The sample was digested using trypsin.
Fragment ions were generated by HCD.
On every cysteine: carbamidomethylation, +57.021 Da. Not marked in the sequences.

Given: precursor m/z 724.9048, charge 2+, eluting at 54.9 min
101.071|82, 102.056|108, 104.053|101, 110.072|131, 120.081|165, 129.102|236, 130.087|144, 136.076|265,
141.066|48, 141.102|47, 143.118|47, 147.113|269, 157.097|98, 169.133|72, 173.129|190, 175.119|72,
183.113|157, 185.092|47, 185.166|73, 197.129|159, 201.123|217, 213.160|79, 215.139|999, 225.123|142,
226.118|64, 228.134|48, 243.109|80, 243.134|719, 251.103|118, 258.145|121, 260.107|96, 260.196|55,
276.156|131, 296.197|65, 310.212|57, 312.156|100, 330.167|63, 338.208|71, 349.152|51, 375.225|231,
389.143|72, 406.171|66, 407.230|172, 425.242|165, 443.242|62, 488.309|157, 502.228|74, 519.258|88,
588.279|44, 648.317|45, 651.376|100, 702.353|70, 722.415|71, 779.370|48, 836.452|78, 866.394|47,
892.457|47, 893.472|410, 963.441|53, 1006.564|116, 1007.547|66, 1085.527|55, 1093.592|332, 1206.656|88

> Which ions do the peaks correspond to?
102.056: a1
129.102: y1-18
130.087: y1-17
136.076: Imm-Y
147.113: y1
173.129: int(IS-28)
183.113: int(IS-18)
185.166: int(IV-28)
201.123: int(IS)
213.160: int(IV)
215.139: a2
225.123: b2-18
243.109: int(GNA)
243.134: b2
258.145: y2-18
276.156: y2
338.208: b3-18
349.152: int(NAY)
375.225: y3
406.171: int(GNAY)
425.242: b4-18
488.309: y4
651.376: y5
722.415: y6
836.452: y7
893.472: y8
1006.564: y9
1093.592: y10

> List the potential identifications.
ELISLGNAYIVEK
Reliability: 0.99